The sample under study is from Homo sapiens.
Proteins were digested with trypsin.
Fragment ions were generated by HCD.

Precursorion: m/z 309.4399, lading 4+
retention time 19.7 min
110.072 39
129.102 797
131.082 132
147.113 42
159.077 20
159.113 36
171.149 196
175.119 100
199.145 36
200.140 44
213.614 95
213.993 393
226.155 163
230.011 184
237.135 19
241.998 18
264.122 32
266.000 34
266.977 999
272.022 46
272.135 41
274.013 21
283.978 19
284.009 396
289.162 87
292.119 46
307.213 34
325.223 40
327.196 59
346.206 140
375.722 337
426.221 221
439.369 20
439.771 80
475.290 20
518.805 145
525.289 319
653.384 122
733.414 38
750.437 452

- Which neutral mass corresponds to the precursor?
  Using (m/z − 1.00728) × 4, the mass is 1233.730 Da.

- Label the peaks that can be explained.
  750.437 = y6, 375.722 = y6²⁺, 525.289 = y4, 426.221 = y3, 171.149 = a2, 226.155 = internal KP, 518.805 = y9²⁺, 346.206 = y9³⁺, 131.082 = internal SA-CO, 653.384 = y5, 175.119 = y1, 213.614 = y3²⁺, 289.162 = y2, 439.771 = y7²⁺, 327.196 = y5²⁺, 200.140 = internal AK, 272.135 = y2-NH3, 325.223 = internal PKV, 110.072 = H immonium, 733.414 = y6-NH3, 199.145 = b2, 159.077 = internal SA, 475.290 = y8²⁺, 237.135 = internal VH

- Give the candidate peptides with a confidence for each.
  VVSAKPKVHNR
Confidence: high, 99%
Close rivals: none found

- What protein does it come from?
  NEDD4-like E3 ubiquitin-protein ligase WWP2 (WWP2, O00308), residues 24 to 34.